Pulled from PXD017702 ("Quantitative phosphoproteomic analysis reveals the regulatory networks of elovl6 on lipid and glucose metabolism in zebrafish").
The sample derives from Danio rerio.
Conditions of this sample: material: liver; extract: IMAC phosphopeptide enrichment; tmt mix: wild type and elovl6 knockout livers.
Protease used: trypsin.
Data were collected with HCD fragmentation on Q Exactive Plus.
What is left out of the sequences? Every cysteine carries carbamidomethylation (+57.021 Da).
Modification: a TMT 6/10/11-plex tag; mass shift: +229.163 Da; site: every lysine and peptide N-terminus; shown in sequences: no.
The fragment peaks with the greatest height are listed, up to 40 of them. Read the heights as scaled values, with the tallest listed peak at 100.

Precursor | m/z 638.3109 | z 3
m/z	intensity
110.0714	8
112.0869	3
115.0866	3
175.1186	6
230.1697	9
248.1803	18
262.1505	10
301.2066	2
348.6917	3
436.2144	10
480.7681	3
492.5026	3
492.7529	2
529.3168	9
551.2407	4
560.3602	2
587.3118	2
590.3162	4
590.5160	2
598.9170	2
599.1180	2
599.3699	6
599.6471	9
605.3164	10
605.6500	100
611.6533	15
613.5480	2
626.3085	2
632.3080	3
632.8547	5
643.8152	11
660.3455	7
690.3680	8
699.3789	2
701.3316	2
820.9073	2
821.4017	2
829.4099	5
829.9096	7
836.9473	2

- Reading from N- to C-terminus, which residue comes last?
  It is arginine (R).

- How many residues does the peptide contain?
  13 residues in total.

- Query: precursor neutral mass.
  It comes to 1911.911 Da, via (m/z − 1.00728) × 3.

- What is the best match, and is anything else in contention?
  #1 ALDGHKS[Phospho]DDSSSR: 99%

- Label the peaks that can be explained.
  605.6500 p-H3PO4^3+, 643.8152 y10-H3PO4^2+, 436.2144 y4, 262.1505 y2, 529.3168 b3, 230.1697 cleaved tag, 110.0714 imm H, 690.3680 b9-H3PO4^2+, 175.1186 y1, 632.8547 b8-H3PO4^2+, 551.2407 y5, 112.0869 imm R-NH3, 632.3080 p-H2O^3+, 301.2066 b1, 701.3316 y11-H3PO4^2+

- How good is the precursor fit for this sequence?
  The m/z should be 638.3104 in theory, so the error is +0.8 ppm.